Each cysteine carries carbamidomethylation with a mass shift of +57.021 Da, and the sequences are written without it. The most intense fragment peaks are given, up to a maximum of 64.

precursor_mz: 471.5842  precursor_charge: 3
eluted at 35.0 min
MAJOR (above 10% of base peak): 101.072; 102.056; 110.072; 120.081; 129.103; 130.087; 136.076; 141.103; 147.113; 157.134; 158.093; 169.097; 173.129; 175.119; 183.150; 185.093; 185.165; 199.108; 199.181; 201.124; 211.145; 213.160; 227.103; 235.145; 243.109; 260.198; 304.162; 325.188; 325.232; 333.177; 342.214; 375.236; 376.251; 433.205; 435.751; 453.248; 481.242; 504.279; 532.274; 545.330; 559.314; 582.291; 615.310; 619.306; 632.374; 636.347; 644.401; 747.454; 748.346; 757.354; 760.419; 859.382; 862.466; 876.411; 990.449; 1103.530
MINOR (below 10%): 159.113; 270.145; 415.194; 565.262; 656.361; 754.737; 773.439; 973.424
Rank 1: LVPLNQESVEER (99%)
Theoretical neutral mass: 1411.7307 Da
Mass error: +0.0 ppm
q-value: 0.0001
From protein: Nuclear pore complex protein Nup93 (NUP93, Q8N1F7)
Protein's organism: Homo sapiens
Order taken from the database: L1-V2
Peak assignments: {"y1": 175.119, "y2": 304.162, "y3": 433.205, "y4": 532.274, "y5": 619.306, "y6": 748.346, "y7": 876.411, "y8": 990.449, "y9": 1103.530, "b2": 213.160, "y1-NH3": 158.093, "y3-H2O": 415.194, "y7-NH3": 859.382, "y8-NH3": 973.424, "a2": 185.165, "int PLN": 325.188, "int PLNQ": 453.248, "int PLNQE": 582.291, "immonium Q": 101.072, "immonium E": 102.056}

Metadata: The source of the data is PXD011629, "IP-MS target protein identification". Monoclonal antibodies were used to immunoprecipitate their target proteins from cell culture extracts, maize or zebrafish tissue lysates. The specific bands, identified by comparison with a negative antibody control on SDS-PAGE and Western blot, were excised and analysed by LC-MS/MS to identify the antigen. Antibody cross-linked to CNBr-activated Sepharose 4B, pull-down from membrane or nuclear extracts; target band excised from Coomassie-stained SDS-PAGE, in-gel digested; LC-MS/MS on Q Exactive or LTQ Orbitrap Velos. Proteins were cut into peptides with trypsin. These are HCD spectra.